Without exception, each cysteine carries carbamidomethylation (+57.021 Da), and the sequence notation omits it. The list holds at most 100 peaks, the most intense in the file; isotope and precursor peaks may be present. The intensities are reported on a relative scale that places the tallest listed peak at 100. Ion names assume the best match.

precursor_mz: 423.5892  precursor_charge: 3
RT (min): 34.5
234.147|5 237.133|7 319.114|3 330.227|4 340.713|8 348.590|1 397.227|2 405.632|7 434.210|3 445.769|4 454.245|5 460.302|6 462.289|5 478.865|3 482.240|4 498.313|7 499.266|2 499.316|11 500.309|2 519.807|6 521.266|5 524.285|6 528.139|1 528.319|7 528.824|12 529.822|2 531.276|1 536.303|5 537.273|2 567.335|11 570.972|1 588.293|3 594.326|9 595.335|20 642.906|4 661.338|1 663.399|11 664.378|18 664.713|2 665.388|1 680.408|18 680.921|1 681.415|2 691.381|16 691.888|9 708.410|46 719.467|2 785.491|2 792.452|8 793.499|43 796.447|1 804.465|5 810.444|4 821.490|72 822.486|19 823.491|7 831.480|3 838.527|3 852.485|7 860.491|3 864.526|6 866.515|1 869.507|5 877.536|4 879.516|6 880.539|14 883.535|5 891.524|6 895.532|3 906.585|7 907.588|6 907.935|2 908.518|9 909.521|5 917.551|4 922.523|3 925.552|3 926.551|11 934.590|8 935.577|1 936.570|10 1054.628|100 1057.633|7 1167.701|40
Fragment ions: 234.147 is y2, 462.289 is y9-NH3^2, 499.316 is y10^2, 792.452 is b9-NH3, 1054.628 is y11, 1167.701 is y12
Candidate sequences:
* TLGGPRGGLILSK (medium)
Precursor neutral mass: 1267.746 Da

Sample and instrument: Proteins were cut into peptides with trypsin. Instrument for these spectra: timsTOF Pro.